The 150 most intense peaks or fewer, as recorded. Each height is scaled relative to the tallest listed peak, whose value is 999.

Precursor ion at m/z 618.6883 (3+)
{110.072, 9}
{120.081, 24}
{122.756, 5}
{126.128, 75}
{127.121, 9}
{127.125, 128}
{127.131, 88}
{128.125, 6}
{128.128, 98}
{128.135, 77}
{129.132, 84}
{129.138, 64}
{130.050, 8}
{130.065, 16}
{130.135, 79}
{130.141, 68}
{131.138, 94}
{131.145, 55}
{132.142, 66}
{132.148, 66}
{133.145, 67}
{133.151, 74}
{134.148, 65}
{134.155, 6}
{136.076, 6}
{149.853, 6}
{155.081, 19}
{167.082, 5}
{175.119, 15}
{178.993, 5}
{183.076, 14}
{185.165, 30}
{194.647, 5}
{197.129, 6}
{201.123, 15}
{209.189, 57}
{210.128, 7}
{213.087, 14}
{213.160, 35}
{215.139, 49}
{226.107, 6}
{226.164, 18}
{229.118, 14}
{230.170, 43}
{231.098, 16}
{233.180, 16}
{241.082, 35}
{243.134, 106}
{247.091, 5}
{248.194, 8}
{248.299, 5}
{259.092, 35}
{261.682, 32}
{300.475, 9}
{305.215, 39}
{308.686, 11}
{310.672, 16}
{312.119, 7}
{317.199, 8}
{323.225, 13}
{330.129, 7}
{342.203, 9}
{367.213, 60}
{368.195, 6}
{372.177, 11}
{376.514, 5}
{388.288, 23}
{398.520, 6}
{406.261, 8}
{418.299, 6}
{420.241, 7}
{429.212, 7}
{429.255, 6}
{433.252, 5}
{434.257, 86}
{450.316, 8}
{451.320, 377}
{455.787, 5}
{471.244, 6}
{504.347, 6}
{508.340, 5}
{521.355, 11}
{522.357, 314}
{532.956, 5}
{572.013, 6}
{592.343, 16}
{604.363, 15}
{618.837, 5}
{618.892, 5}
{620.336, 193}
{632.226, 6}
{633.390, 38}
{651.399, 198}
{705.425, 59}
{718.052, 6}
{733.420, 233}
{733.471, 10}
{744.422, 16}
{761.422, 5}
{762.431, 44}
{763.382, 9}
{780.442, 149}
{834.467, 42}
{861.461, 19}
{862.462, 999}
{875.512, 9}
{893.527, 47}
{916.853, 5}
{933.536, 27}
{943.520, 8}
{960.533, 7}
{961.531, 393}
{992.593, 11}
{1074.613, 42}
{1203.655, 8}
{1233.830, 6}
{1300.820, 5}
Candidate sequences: {"[TMTpro]-EWLEVLEEAK[TMTpro]": "99%"}
Mods: a TMTpro tag on the N-terminus and a TMTpro tag on K10
Chemical formula: C73[13C]14H138N14[15N]4O25
Mass error: -0.0 ppm
What each peak is:
  126.13 tag reporter
  127.12 tag reporter
  127.13 tag reporter
  127.13 tag reporter
  128.13 tag reporter
  128.13 tag reporter
  128.14 tag reporter
  129.13 tag reporter
  129.14 tag reporter
  130.14 tag reporter
  130.14 tag reporter
  131.14 tag reporter
  131.15 tag reporter
  132.14 tag reporter
  132.15 tag reporter
  133.15 tag reporter
  133.15 tag reporter
  134.15 tag reporter
  134.16 tag reporter
  185.17 int. VL-CO
  201.12 int. EV-CO
  213.16 int. VL
  215.14 int. LE-CO
  226.16 y1 2+
  229.12 int. EV
  231.10 int. EE-CO
  241.08 int. EE-H2O
  243.13 int. LE
  259.09 int. EE
  261.68 y2 2+
  305.22 intact tag
  312.12 int. EEA-H2O
  317.20 y3-H2O 2+
  330.13 int. EEA
  342.20 int. LEV
  372.18 int. LEE
  406.26 a1
  429.21 int. WLE
  434.26 b1
  451.32 y1
  471.24 int. EVLE
  504.35 y2-H2O
  522.36 y2
  592.34 a2
  620.34 b2
  633.39 y3-H2O
  651.40 y3
  705.43 a3
  733.42 b3
  762.43 y4-H2O
  780.44 y4
  834.47 a4
  862.46 b4
  875.51 y5-H2O
  893.53 y5
  933.54 a5
  943.52 b5-H2O
  961.53 b5
  992.59 y6
  1074.61 b6
  1203.66 b7

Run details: The sample originates from Python bivittatus. Sample details: material: heart ventricle tissue; mixed: pooled feeding timepoints (TMT multiplex). The peptides result from digestion with trypsin. Spectrometer: Q Exactive HF-X. Note that fragments of known charge are reported as if singly charged.